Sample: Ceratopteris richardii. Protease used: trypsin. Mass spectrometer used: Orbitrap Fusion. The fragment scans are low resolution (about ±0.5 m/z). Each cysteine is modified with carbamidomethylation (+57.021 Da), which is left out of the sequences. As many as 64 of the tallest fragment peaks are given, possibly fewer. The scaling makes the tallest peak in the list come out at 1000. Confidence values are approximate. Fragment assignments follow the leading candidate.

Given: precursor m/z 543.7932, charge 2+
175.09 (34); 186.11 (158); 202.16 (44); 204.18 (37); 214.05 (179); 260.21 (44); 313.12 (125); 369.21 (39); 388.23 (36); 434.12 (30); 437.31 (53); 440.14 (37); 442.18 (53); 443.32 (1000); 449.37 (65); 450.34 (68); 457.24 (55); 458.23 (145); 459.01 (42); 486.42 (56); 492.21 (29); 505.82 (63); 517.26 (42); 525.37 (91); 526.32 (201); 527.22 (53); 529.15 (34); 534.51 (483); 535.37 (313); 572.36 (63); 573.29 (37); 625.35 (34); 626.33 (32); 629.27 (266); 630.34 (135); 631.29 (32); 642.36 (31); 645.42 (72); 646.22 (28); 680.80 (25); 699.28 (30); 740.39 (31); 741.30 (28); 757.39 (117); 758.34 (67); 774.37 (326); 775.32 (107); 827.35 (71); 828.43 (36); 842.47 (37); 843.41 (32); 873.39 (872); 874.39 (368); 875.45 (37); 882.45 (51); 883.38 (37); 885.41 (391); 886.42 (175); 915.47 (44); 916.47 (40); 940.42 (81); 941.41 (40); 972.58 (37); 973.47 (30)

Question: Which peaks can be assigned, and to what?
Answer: 260.21 [y2] | 388.23 [y3] | 517.26 [y4] | 645.42 [y5] | 774.37 [y6] | 873.39 [y7] | 972.58 [y8] | 214.05 [b2] | 313.12 [b3] | 442.18 [b4] | 699.28 [b6] | 827.35 [b7] | 940.42 [b8] | 757.39 [y6-NH3] | 186.11 [a2] | 534.51 [parent-H2O++] | 758.34 [y6-NH3 13C] | 775.32 [y6 13C] | 828.43 [b7 13C] | 874.39 [y7 13C] | 941.41 [b8 13C]

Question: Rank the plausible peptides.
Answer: NVVEQEQLK (99%)

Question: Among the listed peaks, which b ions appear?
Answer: b2, b3, b4, b6, b7 and b8.

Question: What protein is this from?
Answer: ArsA/GET3 Anion-transporting ATPase-like domain-containing protein (KP509_28G009500, A0A8T2RBK8), residues 18 to 26; it is shared, with other genes numbering 1.

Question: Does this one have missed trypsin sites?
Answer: No.

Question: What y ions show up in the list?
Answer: y2, y3, y4, y5, y6, y7 and y8.